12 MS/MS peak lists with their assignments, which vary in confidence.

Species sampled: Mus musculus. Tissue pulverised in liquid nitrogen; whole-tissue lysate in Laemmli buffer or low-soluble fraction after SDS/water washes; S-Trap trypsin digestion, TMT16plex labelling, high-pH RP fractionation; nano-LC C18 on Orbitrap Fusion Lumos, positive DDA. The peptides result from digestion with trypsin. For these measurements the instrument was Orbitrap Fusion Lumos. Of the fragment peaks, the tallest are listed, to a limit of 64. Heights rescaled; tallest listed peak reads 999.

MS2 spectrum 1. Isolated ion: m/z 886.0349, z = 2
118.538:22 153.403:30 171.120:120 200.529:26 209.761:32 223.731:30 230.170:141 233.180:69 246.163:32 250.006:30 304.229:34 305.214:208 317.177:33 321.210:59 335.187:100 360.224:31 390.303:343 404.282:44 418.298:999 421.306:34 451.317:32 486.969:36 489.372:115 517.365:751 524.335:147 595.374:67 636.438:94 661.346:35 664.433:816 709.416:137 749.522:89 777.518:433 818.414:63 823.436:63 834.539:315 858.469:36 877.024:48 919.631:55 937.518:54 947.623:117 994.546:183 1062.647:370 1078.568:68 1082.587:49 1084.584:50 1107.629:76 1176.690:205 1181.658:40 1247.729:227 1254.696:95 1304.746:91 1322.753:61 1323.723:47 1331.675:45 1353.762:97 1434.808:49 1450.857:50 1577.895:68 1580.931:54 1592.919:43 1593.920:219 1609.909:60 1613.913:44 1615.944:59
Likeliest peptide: no reliable match

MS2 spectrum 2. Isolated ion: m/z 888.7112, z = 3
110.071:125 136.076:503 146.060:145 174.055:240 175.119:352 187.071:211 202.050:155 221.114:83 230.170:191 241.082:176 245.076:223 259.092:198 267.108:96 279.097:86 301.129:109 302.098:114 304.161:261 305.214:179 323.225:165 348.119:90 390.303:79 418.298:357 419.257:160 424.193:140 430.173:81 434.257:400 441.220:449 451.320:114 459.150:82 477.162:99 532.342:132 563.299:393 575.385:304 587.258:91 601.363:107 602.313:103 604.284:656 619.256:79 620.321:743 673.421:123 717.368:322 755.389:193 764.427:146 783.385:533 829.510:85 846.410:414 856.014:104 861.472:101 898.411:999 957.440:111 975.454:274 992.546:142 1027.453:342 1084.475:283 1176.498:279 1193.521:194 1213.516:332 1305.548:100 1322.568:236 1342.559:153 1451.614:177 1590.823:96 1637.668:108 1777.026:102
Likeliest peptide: [+304.2071]-EEGYDEGEEEW[+31.9898]EEIYHER
Confidence: very likely
Molecular formula: C108[13C]7H159N25[15N]2O46
Bond coverage: 17 of 17
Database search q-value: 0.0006
Organism: Mus musculus
Fragment ions: 110.07 is imm. H, 136.08 is imm. Y, 175.12 is y1, 187.07 is EG internal, 221.11 is y3^2+, 241.08 is EE-18 internal, 245.08 is DE internal, 259.09 is EE internal, 267.11 is HE internal, 279.10 is YD internal, 301.13 is YH internal, 302.10 is DEG internal, 304.16 is y2, 305.21 is tag ion, 348.12 is EW[+31.9898] internal, 424.19 is y3-17, 430.17 is YHE internal, 434.26 is b1, 441.22 is y3, 459.15 is EEW[+31.9898]-18 internal, 477.16 is EEW[+31.9898] internal, 563.30 is b2, 587.26 is y4-17, 602.31 is b3-18, 604.28 is y4, 620.32 is b3, 717.37 is y5, 755.39 is a4, 783.39 is b4, 846.41 is y6, 898.41 is b5, 957.44 is y7-18, 975.45 is y7, 1027.45 is b6, 1084.48 is b7, 1176.50 is y8-17, 1193.52 is y8, 1213.52 is b8, 1305.55 is y9-17, 1322.57 is y9, 1342.56 is b9, 1451.61 is y10, 1637.67 is y12

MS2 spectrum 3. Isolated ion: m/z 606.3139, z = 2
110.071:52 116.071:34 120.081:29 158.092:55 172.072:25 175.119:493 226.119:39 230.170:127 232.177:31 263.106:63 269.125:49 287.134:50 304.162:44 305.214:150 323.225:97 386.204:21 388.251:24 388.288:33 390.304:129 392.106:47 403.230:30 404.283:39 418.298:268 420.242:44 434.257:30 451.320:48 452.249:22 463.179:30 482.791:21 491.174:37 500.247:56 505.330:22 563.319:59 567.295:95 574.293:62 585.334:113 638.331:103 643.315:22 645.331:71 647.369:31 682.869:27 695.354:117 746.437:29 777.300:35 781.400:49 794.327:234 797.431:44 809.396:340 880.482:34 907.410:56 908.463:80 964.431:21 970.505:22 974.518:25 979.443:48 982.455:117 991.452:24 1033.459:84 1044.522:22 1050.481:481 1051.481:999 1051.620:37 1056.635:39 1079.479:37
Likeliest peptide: [+304.2071]-IC[+45.9877]AGNVER
Confidence: very likely
Organism: Mus musculus
Fragment ions: 158.09 is y1-17, 175.12 is y1, 287.13 is y2-17, 304.16 is y2, 305.21 is tag ion, 386.20 is y3-17, 390.30 is a1, 392.11 is C[+45.9877]AGN internal, 403.23 is y3, 418.30 is b1, 500.25 is y4-17, 567.30 is b2, 574.29 is y5, 638.33 is b3, 645.33 is y6, 695.35 is b4, 777.30 is y7-17, 781.40 is a5, 794.33 is y7, 809.40 is b5, 908.46 is b6

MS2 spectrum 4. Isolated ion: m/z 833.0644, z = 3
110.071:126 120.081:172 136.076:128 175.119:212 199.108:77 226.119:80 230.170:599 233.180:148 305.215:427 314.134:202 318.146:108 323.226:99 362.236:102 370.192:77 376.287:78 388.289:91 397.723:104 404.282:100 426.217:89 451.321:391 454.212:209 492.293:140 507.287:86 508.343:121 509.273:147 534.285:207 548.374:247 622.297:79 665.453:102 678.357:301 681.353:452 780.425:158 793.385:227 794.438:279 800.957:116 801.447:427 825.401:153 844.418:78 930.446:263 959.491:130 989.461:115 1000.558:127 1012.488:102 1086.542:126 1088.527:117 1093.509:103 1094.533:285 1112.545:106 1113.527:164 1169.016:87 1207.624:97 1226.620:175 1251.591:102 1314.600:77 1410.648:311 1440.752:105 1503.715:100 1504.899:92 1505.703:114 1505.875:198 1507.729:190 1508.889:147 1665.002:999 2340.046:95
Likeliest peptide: [+304.2071]-GM[+15.9949]FTSIEPGYYHDGEFGIR as its M+1 isotope
Confidence: near certain
Molecular formula: C107[13C]7H163N25[15N]2O34S
Bond coverage: 10 of 18
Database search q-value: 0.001
Organism: Mus musculus
Fragment ions: 110.07 is imm. H, 120.08 is imm. F, 136.08 is imm. Y, 175.12 is y1, 305.22 is tag ion, 318.15 is PGY internal, 362.24 is b1, 492.29 is y4, 509.27 is b2, 678.36 is y6, 780.43 is b5-64, 793.39 is y7, 844.42 is b5, 930.45 is y8, 1086.54 is b7, 1093.51 is y9, 1410.65 is y12

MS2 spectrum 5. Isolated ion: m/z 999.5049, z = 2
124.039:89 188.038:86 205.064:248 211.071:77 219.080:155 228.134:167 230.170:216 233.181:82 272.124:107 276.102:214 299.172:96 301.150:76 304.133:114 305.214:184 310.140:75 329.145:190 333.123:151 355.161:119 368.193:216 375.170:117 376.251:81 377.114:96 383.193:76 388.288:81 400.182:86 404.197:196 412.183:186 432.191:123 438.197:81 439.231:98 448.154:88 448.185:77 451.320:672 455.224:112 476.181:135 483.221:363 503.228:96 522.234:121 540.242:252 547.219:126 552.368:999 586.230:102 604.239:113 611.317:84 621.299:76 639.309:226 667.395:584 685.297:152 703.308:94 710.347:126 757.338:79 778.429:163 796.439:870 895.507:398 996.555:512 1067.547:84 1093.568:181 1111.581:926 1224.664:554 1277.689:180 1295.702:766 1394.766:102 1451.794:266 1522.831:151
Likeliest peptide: GDVGM[+15.9949]AGVAIDTVEDTK[+304.2071]
Confidence: near certain
Molecular formula: C77[13C]7H141N19[15N]2O32S
Bond coverage: 14 of 16
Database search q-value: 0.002
Organism: Mus musculus
Fragment ions: 205.06 is GM[+15.9949] internal, 219.08 is M[+15.9949]A internal, 228.13 is AGV internal, 272.12 is b3, 276.10 is GM[+15.9949]A internal, 299.17 is AGVA internal, 301.15 is a4, 304.13 is VGM[+15.9949] internal, 305.21 is tag ion, 329.15 is b4, 333.12 is GM[+15.9949]AG internal, 375.17 is VGM[+15.9949]A internal, 412.18 is b5-64, 448.19 is a5, 451.32 is y1, 476.18 is b5, 483.22 is b6-64, 540.24 is b7-64, 547.22 is b6, 552.37 is y2, 586.23 is b7-18, 604.24 is b7, 639.31 is b8-64, 667.40 is y3, 685.30 is b8-18, 703.31 is b8, 710.35 is b9-64, 778.43 is y4-18, 796.44 is y4, 895.51 is y5, 996.56 is y6, 1093.57 is y7-18, 1111.58 is y7, 1224.66 is y8, 1277.69 is y9-18, 1295.70 is y9, 1394.77 is y10, 1451.79 is y11, 1522.83 is y12

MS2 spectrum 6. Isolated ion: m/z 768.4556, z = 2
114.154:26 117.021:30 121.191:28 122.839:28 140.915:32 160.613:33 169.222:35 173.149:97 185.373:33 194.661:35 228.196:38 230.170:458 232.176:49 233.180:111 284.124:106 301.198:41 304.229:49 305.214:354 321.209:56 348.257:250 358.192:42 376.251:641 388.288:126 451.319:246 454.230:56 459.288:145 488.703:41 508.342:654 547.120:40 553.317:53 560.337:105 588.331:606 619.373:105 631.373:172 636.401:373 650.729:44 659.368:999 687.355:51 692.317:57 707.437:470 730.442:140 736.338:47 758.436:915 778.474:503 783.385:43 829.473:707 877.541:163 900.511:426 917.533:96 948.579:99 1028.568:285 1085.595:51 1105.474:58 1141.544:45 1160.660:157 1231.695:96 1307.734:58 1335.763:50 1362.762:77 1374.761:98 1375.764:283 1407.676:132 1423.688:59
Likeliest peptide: [+304.2071]-APAGK[+100.0160]AGAGK[+304.2071]
Confidence: very likely
Molecular formula: C55[13C]14H116N14[15N]4O20
Bond coverage: 5 of 9
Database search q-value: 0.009
Organism: Mus musculus
Fragment ions: 305.21 is tag ion, 348.26 is a1, 376.25 is b1, 451.32 is y1, 454.23 is PAGK[+100.0160] internal, 508.34 is y2, 619.37 is y4-17, 636.40 is y4, 707.44 is y5, 829.47 is b5, 900.51 is b6, 1028.57 is b8, 1085.60 is b9, 1160.66 is y9

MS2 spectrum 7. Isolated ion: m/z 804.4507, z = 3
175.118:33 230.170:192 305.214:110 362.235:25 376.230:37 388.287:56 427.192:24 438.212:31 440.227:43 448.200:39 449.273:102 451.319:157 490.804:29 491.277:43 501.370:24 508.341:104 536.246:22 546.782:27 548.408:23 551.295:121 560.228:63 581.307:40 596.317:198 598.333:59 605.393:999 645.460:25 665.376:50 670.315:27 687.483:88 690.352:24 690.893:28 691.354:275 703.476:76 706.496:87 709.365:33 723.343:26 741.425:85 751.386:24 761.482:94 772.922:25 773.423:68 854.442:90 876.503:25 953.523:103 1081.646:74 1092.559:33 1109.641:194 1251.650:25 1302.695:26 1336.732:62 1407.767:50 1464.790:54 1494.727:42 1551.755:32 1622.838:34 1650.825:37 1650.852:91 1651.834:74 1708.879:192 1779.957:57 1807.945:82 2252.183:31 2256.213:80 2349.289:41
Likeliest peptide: [+304.2071]-GEK[+304.2071]GEP[+15.9949]GGAGADGVPGK[+304.2071]
Confidence: likely
Fragment ions: 305.21 is tag ion, 362.24 is b1, 427.19 is P[+15.9949]GGAGA internal, 451.32 is y1, 490.80 is b4^2+, 491.28 is b2, 508.34 is y2, 605.39 is y3, 761.48 is y5, 854.44 is b13^2+, 876.50 is y6, 1081.65 is a5, 1109.64 is b5, 1302.70 is y12, 1336.73 is b8, 1407.77 is b9, 1464.79 is b10, 1650.85 is b12

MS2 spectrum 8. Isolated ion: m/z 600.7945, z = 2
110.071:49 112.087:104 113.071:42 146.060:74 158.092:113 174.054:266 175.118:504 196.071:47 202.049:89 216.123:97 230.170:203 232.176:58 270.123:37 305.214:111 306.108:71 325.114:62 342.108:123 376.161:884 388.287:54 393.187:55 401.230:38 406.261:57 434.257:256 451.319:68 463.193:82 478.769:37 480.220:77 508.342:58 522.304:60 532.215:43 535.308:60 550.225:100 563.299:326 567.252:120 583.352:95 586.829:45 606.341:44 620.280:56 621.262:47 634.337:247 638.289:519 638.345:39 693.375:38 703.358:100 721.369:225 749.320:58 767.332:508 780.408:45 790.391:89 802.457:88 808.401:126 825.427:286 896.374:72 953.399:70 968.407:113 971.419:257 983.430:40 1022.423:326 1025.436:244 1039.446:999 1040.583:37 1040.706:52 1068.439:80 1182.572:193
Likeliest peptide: [+304.2071]-EEASSW[+31.9898]R
Confidence: very likely
Molecular formula: C44[13C]7H78N12[15N]2O19
Bond coverage: 6 of 6
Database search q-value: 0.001
Organism: Mus musculus
Fragment ions: 112.09 is imm. R-17, 158.09 is y1-17, 175.12 is y1, 305.21 is tag ion, 306.11 is SW[+31.9898] internal, 376.16 is y2-17, 393.19 is y2, 406.26 is a1, 434.26 is b1, 463.19 is y3-17, 480.22 is y3, 535.31 is a2, 550.23 is y4-17, 563.30 is b2, 567.25 is y4, 606.34 is a3, 620.28 is y5-18, 621.26 is y5-17, 634.34 is b3, 638.29 is y5, 693.38 is a4, 703.36 is b4-18, 721.37 is b4, 749.32 is y6-18, 767.33 is y6, 780.41 is a5, 790.39 is b5-18, 808.40 is b5

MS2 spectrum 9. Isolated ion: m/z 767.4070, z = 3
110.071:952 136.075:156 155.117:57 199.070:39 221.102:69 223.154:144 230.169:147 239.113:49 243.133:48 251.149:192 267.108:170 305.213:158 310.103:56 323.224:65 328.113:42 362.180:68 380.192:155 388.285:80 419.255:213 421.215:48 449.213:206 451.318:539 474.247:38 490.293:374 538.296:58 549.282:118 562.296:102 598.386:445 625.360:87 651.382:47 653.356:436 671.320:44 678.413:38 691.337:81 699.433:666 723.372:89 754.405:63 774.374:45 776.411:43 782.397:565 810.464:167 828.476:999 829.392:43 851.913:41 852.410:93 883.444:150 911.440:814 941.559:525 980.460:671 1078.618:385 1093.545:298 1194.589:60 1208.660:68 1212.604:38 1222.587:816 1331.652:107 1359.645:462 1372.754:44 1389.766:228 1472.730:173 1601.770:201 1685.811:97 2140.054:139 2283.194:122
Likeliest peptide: [+304.2071]-NAYEES[-18.0106]LEHLETFK[+304.2071]
Confidence: likely
Close rivals: [+304.2071]-NAYEESLE[-18.0106]HLETFK[+304.2071] (long shot)
Positional isomers that this scan does not fully resolve.
Fragment ions for the leading candidate: 110.07 is imm. H, 136.08 is imm. Y, 199.07 is ES[-18.0106] internal, 223.15 is HL-28 internal, 239.11 is EH-28 internal, 243.13 is LE internal, 251.15 is HL internal, 267.11 is EH internal, 305.21 is tag ion, 310.10 is EES[-18.0106]-18 internal, 328.11 is EES[-18.0106] internal, 362.18 is LEH-18 internal, 380.19 is LEH internal, 419.26 is b1, 449.21 is S[-18.0106]LEH internal, 451.32 is y1, 490.29 is b2, 598.39 is y2, 625.36 is a3, 653.36 is b3, 671.32 is b9-18^2+, 699.43 is y3, 754.41 is a4, 782.40 is b4, 810.46 is y4-18, 828.48 is y4, 851.91 is b12^2+, 883.44 is a5, 911.44 is b5, 941.56 is y5, 980.46 is b6, 1078.62 is y6, 1093.55 is b7, 1194.59 is a8, 1222.59 is b8, 1331.65 is a9, 1359.65 is b9, 1389.77 is y9, 1472.73 is b10, 1601.77 is b11

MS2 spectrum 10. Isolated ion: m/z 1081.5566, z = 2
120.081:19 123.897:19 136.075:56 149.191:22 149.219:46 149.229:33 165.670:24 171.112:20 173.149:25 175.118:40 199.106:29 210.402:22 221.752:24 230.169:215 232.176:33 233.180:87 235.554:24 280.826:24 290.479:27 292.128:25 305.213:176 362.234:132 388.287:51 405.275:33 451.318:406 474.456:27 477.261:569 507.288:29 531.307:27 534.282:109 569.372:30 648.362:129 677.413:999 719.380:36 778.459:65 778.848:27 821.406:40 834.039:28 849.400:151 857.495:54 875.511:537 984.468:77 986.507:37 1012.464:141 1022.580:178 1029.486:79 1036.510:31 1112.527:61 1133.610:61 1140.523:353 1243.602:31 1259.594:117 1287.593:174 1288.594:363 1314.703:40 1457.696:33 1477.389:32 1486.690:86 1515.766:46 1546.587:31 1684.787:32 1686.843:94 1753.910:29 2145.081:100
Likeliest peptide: [+304.2071]-GDGPW[+31.9898]YQFPTPEK[+304.2071]
Confidence: very likely
Molecular formula: C88[13C]14H146N18[15N]4O29
Bond coverage: 10 of 12
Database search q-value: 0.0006
Organism: Mus musculus
Fragment ions: 120.08 is imm. F, 136.08 is imm. Y, 171.11 is PT-28 internal, 199.11 is PT internal, 292.13 is YQ internal, 305.21 is tag ion, 362.23 is b1, 451.32 is y1, 477.26 is b2, 534.28 is b3, 677.41 is y3, 778.46 is y4, 821.41 is a5, 849.40 is b5, 857.50 is y5-18, 875.51 is y5, 984.47 is a6, 1012.46 is b6, 1022.58 is y6, 1112.53 is a7, 1133.61 is y7-17, 1140.52 is b7, 1259.59 is a8, 1287.59 is b8

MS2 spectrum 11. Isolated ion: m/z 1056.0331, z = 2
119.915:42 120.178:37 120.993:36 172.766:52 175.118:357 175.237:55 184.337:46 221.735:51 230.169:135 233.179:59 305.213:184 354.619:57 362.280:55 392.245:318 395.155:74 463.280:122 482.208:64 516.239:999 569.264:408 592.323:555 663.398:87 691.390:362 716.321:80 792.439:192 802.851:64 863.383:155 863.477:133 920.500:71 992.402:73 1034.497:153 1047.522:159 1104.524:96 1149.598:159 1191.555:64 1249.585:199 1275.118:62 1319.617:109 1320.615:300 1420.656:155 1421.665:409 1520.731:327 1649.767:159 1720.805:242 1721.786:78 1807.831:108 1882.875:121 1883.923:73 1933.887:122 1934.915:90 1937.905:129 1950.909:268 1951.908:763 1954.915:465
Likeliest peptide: [+304.2071]-SAEVTAGSAAVFEAE[-18.0106]TER
Confidence: long shot
Close rivals: [+304.2071]-SAEVTAGSAAVFEAETE[-18.0106]R (long shot); [+304.2071]-SAEVTAGSAAVFEAET[-18.0106]ER (long shot); [+304.2071]-SAEVTAGSAAVFE[-18.0106]AETER (long shot)
Positional isomers that this scan does not fully resolve.
Organism: Mus musculus
Fragment ions for the leading candidate: 175.12 is y1, 305.21 is tag ion, 392.25 is b1, 463.28 is b2, 516.24 is y4, 569.26 is y5-18, 592.32 is b3, 663.40 is a4, 691.39 is b4, 716.32 is y6, 792.44 is b5, 863.38 is y7, 863.48 is b6, 920.50 is b7, 1047.52 is prec-17^2+, 1104.52 is y10, 1149.60 is b10, 1191.56 is y11, 1319.62 is y13, 1420.66 is y14

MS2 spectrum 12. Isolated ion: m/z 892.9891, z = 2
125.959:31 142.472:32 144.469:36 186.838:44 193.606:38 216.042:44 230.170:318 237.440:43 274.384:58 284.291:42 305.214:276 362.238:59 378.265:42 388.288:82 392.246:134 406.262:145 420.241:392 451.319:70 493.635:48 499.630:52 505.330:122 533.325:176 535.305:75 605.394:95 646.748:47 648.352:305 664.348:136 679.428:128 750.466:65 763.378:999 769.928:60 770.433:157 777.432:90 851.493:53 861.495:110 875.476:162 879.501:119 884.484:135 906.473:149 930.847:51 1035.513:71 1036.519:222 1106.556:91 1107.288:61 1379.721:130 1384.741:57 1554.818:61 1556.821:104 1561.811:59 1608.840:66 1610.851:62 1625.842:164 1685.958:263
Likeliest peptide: [+304.2071]-TEELEEAK[+100.0160]K[+304.2071]
Confidence: very likely
Molecular formula: C65[13C]14H131N13[15N]4O28
Bond coverage: 8 of 8
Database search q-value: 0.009
Fragment ions: 305.21 is tag ion, 378.27 is a1, 406.26 is b1, 451.32 is y1, 535.31 is b2, 664.35 is b3, 679.43 is y2, 750.47 is y3, 777.43 is b4, 861.50 is y4-18, 879.50 is y4, 884.48 is prec-17^2+, 906.47 is b5, 1035.51 is b6, 1106.56 is b7, 1379.72 is y8